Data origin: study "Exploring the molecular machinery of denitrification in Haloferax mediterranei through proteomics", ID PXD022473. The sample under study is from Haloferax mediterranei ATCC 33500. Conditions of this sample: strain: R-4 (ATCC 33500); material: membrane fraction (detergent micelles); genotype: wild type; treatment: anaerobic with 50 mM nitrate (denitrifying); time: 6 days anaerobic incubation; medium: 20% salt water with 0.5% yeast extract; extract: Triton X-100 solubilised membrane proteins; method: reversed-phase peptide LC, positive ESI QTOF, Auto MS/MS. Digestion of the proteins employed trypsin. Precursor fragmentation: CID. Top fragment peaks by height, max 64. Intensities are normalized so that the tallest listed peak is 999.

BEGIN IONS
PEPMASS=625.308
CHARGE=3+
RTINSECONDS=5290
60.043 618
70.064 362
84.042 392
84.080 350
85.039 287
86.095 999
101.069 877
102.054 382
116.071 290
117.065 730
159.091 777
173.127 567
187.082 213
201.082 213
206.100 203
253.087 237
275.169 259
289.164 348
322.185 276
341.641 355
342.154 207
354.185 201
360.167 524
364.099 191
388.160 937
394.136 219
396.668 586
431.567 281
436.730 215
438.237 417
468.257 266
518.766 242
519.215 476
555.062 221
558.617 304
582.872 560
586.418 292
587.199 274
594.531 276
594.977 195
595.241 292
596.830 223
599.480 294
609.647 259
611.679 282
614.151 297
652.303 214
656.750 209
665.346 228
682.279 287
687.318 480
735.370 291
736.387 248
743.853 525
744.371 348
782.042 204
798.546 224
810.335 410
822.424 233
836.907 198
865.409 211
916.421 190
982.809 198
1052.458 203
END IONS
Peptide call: SGGWIAHILEQYDDNR
Certainty: 90%
Elemental formula: C82H120N24O27
Calculated monoisotopic mass: 1872.8755 Da
Intensity explained: 46%
Bond coverage: 10 of 15
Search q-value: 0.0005
Peak labels: imm. S 60.043, imm. L/I 86.095, imm. Q 101.069, imm. E 102.054, a_2 117.065, imm. W 159.091, y_2 289.164, internal IAH 322.185, y_5^2 341.641, a_4 360.167, b_4 388.160, y_6-18^2 396.668, b_9^2 468.257, y_4 519.215, y_5 682.279, y_11^2 687.318, y_6 810.335, b_8 822.424, y_13^2 836.907, y_14^2 865.409, y_8 1052.458